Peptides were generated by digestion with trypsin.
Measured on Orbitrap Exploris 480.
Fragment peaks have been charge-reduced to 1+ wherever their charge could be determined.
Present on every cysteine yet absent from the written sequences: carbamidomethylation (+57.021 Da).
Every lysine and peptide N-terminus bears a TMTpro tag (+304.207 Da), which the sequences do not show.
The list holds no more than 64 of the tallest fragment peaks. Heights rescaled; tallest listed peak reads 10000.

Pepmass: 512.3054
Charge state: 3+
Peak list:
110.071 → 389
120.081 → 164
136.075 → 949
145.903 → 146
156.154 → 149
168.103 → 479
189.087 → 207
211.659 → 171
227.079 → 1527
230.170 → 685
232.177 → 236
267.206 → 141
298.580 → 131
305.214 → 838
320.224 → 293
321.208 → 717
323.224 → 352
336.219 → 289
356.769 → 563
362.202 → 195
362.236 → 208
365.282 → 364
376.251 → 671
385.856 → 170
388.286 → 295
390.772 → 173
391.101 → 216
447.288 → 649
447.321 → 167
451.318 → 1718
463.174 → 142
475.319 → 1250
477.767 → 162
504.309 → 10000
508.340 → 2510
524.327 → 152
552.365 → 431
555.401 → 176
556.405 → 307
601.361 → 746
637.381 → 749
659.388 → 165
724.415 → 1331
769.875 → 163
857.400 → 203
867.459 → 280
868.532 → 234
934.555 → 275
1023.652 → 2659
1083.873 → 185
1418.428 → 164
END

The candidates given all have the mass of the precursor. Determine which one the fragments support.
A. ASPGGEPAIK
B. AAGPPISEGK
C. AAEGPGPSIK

B, i.e. AAGPPISEGK. Match counts for b and y ions: 2 for A, 9 for B and 3 for C.

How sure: near certain
Annotation: b3 504.309, y2 508.340, y1 451.318, y4 724.415, cleaved tag 305.214, y3 637.381, b4 601.361, b1 376.251, b2 447.288, y6 934.555